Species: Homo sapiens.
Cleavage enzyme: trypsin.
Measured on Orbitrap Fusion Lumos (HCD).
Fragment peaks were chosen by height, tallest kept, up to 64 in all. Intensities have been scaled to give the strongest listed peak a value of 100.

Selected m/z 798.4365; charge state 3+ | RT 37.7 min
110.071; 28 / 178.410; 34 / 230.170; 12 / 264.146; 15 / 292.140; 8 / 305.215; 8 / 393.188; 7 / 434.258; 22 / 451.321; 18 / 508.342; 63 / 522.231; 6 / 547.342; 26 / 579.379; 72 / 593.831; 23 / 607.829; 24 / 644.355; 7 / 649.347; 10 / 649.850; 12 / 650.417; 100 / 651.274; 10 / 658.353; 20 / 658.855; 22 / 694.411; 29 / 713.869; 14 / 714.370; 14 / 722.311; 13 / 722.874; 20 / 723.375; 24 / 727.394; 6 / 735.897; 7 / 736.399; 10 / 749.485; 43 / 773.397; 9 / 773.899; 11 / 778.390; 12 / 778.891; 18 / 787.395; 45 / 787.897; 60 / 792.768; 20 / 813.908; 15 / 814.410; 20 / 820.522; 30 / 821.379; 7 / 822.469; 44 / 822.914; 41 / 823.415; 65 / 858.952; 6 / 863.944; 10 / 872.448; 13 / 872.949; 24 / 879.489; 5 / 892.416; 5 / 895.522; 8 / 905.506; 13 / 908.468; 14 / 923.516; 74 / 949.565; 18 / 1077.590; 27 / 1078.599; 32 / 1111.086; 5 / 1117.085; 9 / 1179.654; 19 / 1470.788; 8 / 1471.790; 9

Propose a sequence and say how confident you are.
[TMTpro]-ELFQTPGHTEEAVAAGK[TMTpro] - 99%

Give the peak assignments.
451.321 y1, 508.342 y2, 579.379 y3, 650.417 y4, 749.485 y5, 820.522 y6, 949.565 y7, 1078.599 y8, 1179.654 y9, 658.855 y10^2, 1470.788 y12, 735.897 y12^2, 434.258 b1, 547.342 b2, 694.411 b3, 822.469 b4, 923.516 b5, 1077.590 b7, 607.829 b8^2, 658.353 b9^2, 722.874 b10^2, 787.395 b11^2, 822.914 b12^2, 872.448 b13^2, 905.506 b5-H2O, 649.347 b9-H2O^2, 713.869 b10-H2O^2, 778.390 b11-H2O^2, 813.908 b12-H2O^2, 895.522 a5, 792.768 precursor-NH3^3, 292.140 internal PGH, 393.188 internal TPGH, 522.231 internal PGHTE, 651.274 internal PGHTEE, 110.071 imm H, 305.215 tag ion, 649.850 b9-H2O^2 iso1, 714.370 b10-H2O^2 iso1, 723.375 b10^2 iso1, 736.399 y12^2 iso1, 778.891 b11-H2O^2 iso1, 787.897 b11^2 iso1, 814.410 b12-H2O^2 iso1, 823.415 b12^2 iso1, 872.949 b13^2 iso1, 1471.790 y12 iso1

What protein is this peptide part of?
Proliferation marker protein Ki-67 (MKI67, P46013), residues 1351 to 1367.